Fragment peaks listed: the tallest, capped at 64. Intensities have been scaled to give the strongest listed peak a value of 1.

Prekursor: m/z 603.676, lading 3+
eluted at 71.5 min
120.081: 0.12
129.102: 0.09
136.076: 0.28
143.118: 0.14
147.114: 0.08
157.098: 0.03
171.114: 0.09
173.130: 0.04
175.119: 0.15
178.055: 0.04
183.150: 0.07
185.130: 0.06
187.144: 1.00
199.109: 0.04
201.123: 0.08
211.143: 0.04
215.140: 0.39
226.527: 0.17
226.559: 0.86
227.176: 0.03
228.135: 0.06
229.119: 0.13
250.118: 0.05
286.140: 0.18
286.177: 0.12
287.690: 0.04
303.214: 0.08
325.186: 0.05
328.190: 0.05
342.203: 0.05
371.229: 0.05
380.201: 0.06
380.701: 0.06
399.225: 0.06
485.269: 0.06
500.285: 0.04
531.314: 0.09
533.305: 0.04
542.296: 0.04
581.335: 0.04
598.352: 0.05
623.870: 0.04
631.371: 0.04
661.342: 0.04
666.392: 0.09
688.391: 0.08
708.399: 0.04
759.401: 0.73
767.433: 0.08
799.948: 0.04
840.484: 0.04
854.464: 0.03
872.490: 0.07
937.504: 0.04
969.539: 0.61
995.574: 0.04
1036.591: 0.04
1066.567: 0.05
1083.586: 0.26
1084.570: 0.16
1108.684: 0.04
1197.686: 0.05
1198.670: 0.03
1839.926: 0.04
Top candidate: TLAVDLLNPLPETEKR, very strong
Molecular formula: C80H137N21O26 | Calculated monoisotopic mass: 1808.0044 Da | Explained intensity: 61% | Bond coverage: 9 of 15 | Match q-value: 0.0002 | Precursor neutral mass: 1808.006 Da | Order taken from the database: T1-L2, V4-L7, P11-E12, T13-E14
Assignments: 175.119 y1; 303.214 y2; 533.305 y4; 759.401 y6; 380.201 y6²⁺; 872.490 y7; 969.539 y8; 485.269 y8²⁺; 1083.586 y9; 542.296 y9²⁺; 215.140 b2; 286.177 b3; 840.484 b8; 854.464 y7-H2O; 1066.567 y9-NH3; 187.144 a2; 143.118 int AV-CO; 171.114 int AV; 183.150 int PL-CO; 185.130 int LA; 201.123 int DL-CO; 211.143 int PL; 227.176 int LL; 228.135 int LN; 229.119 int DL; 286.140 int AVD; 325.186 int LNP; 328.190 int VDL; 342.203 int DLL; 399.225 int LAVD

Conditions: The sample was sourced from Fomitopsis pinicola. Proteins run briefly into SDS-PAGE, excised as a single band, trypsin digested; peptides analysed by LC-MS/MS on an Orbitrap (Q-Exactive HF / Exploris 480). Enzyme: trypsin. These spectra were measured on Orbitrap Exploris 480.